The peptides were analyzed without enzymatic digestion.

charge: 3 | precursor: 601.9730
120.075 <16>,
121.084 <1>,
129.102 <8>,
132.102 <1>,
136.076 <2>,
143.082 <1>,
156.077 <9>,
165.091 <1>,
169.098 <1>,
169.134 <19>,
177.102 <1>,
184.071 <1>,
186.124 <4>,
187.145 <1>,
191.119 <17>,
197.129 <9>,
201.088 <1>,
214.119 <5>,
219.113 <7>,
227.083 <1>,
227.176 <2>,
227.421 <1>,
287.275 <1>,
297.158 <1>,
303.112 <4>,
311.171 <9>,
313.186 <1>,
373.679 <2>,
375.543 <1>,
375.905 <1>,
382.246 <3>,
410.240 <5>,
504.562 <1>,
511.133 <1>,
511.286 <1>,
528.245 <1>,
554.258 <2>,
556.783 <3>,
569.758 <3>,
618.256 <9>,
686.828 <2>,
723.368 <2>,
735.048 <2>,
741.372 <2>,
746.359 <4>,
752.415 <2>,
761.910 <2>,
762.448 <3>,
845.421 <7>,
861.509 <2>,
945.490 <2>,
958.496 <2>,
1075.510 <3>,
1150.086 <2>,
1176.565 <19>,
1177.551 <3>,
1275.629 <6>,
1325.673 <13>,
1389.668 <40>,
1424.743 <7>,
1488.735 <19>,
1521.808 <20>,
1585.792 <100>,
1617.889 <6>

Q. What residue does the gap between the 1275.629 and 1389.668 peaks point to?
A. Taking the difference yields 114.039, in agreement with asparagine (N), residue mass 114.043.

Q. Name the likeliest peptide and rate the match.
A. FAPVNVTTEVKSVEM[Oxidation]H
Confidence: confident, 99%

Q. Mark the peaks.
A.
- 156.08: y1
- 169.10: int(AP)
- 169.13: int(PV-CO)
- 186.12: int(VN-CO)
- 191.12: a2
- 197.13: int(PV)
- 214.12: int(VN)
- 219.11: b2
- 303.11: y2
- 311.17: int(PVN)
- 313.19: int(VNV)
- 373.68: y6(2+)
- 410.24: int(PVNV)
- 511.29: int(PVNVT)
- 554.26: y5-CH4SO
- 618.26: y5
- 686.83: y12-NH3(2+)
- 845.42: y7
- 1075.51: y9
- 1176.57: y10
- 1275.63: y11
- 1325.67: y12-CH4SO
- 1389.67: y12
- 1424.74: y13-CH4SO
- 1488.74: y13
- 1585.79: y14

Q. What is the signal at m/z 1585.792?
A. Identity of m/z 1585.792: y14 - the last 14 residues (PVNVTTEVKSVEMH), charge 1+.